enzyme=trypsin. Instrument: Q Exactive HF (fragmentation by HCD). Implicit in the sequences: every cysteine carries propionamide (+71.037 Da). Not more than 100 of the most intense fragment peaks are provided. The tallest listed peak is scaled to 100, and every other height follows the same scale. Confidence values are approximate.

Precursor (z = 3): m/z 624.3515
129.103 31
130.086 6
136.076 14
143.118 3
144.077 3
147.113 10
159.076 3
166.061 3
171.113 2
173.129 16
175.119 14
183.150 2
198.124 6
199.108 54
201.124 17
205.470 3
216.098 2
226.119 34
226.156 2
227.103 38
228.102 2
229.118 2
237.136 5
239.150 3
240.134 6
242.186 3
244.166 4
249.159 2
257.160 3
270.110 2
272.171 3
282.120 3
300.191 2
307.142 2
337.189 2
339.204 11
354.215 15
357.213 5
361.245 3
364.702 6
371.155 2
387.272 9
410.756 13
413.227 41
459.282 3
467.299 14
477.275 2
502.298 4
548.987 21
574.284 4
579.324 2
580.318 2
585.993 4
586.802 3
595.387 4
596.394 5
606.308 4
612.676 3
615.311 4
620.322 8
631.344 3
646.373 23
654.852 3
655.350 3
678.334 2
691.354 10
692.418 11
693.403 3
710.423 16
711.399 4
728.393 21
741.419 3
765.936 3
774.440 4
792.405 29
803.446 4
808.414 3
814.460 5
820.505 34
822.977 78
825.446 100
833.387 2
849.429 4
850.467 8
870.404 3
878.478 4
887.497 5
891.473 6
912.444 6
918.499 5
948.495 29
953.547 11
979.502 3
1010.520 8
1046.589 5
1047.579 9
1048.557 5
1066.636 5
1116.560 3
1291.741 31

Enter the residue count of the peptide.
16 amino acid residues.

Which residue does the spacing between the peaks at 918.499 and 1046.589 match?
The separation is 128.090, consistent with lysine (K) at residue mass 128.095.

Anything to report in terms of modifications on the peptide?
Nope.

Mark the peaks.
y1 = 175.12, y3 = 387.27, y4 = 502.30, y5 = 631.34, y6 = 728.39, y6^2 = 364.70, y7 = 825.45, y7^2 = 413.23, y8 = 953.55, y8^2 = 477.28, y9 = 1066.64, y11 = 1291.74, y11^2 = 646.37, y12^2 = 710.42, y13^2 = 774.44, y14^2 = 822.98, y14^3 = 548.99, y15^2 = 887.50, b2 = 227.10, b5 = 580.32, b8 = 918.50, b9 = 1046.59, y2-17 = 257.16, y7-17 = 808.41, y13-17^2 = 765.94, y14-17^2 = 814.46, y15-18^2 = 878.48, a2 = 199.11, PQ-28 internal = 198.12, DI-28 internal = 201.12, PQ internal = 226.12, KP internal = 226.16, DI internal = 229.12, LK internal = 242.19, PQL internal = 339.20, PQK internal = 354.22, KPQL internal = 467.30, PQKPQ internal = 579.32

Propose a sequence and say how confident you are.
1) PEPQKPQLKPPEDIVR	99%